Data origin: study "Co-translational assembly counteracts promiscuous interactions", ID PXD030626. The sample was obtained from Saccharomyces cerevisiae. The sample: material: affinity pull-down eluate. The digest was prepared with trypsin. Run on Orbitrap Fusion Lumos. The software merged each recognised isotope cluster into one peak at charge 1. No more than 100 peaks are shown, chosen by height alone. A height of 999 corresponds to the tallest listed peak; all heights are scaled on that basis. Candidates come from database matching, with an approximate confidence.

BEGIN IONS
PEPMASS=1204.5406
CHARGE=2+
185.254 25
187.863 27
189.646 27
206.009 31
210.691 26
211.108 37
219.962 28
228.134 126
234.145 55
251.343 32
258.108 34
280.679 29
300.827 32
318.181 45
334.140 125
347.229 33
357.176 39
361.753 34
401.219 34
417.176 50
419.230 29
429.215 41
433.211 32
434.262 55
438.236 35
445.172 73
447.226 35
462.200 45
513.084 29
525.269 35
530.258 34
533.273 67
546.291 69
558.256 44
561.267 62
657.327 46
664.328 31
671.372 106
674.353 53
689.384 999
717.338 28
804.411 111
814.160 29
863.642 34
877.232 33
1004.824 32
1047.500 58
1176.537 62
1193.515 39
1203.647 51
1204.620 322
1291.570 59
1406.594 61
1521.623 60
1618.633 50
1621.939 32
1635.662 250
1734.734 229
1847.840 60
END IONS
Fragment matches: 234.145 [y2] | 347.229 [y3] | 434.262 [y4] | 689.384 [y7] | 804.411 [y8] | 1047.500 [y10] | 1176.537 [y11] | 1291.570 [y12] | 1406.594 [y13] | 1521.623 [y14] | 1635.662 [y15] | 1734.734 [y16] | 228.134 [b2] | 357.176 [b3] | 561.267 [b5] | 674.353 [b6] | 671.372 [y7-H2O] | 1618.633 [y15-NH3] | 211.108 [b2-NH3] | 657.327 [b6-NH3] | 533.273 [a5] | 258.108 [int. QE] | 318.181 [int. GFI] | 334.140 [int. EGF] | 447.226 [int. EGFI] | 462.200 [int. QEGF]
Proposed peptide: VQEGFIVNDDDENEDPGTSISK
Assignment confidence: near certain, 99%
Could also be: none
Formula: C100H154N26O43 | Monoisotopic mass: 2407.0663 Da | Matched intensity: 66% | Cleavages seen: 15 of 21 | Protein match: Transcription elongation factor SPT6 (SPT6, P23615) | Position in protein: 56-77 | Organism: Saccharomyces cerevisiae